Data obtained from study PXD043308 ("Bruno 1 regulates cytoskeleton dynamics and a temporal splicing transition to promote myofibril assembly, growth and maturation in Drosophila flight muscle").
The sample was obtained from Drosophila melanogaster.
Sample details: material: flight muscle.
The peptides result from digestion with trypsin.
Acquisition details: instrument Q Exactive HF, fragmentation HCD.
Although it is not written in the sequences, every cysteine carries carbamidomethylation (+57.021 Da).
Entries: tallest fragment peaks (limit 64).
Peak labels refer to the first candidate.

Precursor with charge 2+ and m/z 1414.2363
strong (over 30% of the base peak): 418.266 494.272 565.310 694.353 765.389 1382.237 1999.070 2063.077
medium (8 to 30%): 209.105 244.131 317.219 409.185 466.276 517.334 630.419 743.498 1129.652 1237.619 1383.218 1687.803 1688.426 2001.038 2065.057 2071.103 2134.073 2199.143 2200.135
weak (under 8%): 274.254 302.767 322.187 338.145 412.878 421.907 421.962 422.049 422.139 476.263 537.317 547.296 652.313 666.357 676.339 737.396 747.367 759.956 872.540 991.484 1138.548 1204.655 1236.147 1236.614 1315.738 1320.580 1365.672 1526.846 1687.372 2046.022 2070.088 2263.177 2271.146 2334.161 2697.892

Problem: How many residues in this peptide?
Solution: Length: 26 residues.

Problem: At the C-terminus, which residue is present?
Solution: Lysine, symbol K.

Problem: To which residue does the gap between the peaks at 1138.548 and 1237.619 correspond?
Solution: The difference is 99.071, which corresponds to valine (V), residue mass 99.068.

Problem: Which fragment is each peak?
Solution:
317.219,y3 +GIK
418.266,y4 +T
517.334,y5 +V
630.419,y6 +L
743.498,y7 +I
872.540,y8 +E
1129.652,y10 +EQ
1315.738,y12 +SV
2063.077,y18
2134.073,y19 +A
2263.177,y20 +E
2334.161,y21 +A
1236.147,y22^2 +H
244.131,b3 +TAA
494.272,b5 +IH
565.310,b6 +A
694.353,b7 +E
765.389,b8 +A
991.484,b10 +PE
1138.548,b11 +F
1237.619,b12 +V
1365.672,b13 +Q
1526.846,y14-64
1999.070,y18-64
2046.022,y18-17
2199.143,y20-64
476.263,b5-18
547.296,b6-18
676.339,b7-18
747.367,b8-18
466.276,a5
537.317,a6
666.357,a7
737.396,a8
1382.237,prec-64^2
209.105,HA internal
322.187,AIH internal
338.145,HAE internal
409.185,HAEA internal
2200.135,y20-64 iso1

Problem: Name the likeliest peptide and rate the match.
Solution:
#1 TAAIHAEAPEFVQM(+15.99)SVEQEILVTGIK (very high, 99%)

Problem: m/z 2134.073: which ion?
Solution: The ion y19 accounts for m/z 2134.073: the last 19 residues (APEFVQMSVEQEILVTGIK), charge 1+.

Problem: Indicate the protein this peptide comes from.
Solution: ATP synthase subunit beta, mitochondrial (ATPsynbeta, Q05825), residues 140 to 165.